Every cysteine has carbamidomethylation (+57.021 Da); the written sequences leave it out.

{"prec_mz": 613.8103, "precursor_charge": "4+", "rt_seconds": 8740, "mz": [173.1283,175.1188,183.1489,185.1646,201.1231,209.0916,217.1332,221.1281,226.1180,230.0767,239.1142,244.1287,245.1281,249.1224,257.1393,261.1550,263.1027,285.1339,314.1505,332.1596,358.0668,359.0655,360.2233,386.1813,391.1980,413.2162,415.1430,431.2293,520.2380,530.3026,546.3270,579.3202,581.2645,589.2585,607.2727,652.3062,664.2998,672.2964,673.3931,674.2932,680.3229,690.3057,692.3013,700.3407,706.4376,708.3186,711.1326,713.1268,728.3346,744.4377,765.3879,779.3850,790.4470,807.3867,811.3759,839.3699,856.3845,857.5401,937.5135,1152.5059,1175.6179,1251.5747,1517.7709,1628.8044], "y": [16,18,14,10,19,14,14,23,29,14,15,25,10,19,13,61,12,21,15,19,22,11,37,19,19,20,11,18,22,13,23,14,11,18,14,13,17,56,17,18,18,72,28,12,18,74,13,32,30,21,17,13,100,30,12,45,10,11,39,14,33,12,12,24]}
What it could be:
- KFDESTVQNDITHFPFSVVNK, very strong
Backbone bonds with an ion: 12 of 20
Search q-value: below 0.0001
Protein: Putative heat shock protein 70 (Hsp70) (G4V910)
Protein positions: 99-119
Measured neutral mass: 2451.212 Da
Assignments:
261.1550 → y2
360.2233 → y3
546.3270 → y5
790.4470 → y7
937.5135 → y8
1175.6179 → y10
1517.7709 → y13
391.1980 → b3
520.2380 → b4
607.2727 → b5
708.3186 → b6
807.3867 → b7
244.1287 → y2-NH3
1628.8044 → y14-NH3
589.2585 → b5-H2O
690.3057 → b6-H2O
680.3229 → a6
173.1283 → int. TV-CO
201.1231 → int. TV
217.1332 → int. FP-CO
230.0767 → int. ND
239.1142 → int. TH
245.1281 → int. FP
257.1393 → int. HF-CO
263.1027 → int. FD
285.1339 → int. HF
314.1505 → int. PFS-H2O
332.1596 → int. PFS
386.1813 → int. THF
431.2293 → int. PFSV

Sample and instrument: Taxonomy: Schistosoma mansoni. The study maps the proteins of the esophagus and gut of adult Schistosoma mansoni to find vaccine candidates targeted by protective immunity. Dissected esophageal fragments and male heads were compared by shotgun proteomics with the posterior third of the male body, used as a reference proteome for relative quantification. Digestion enzyme: trypsin.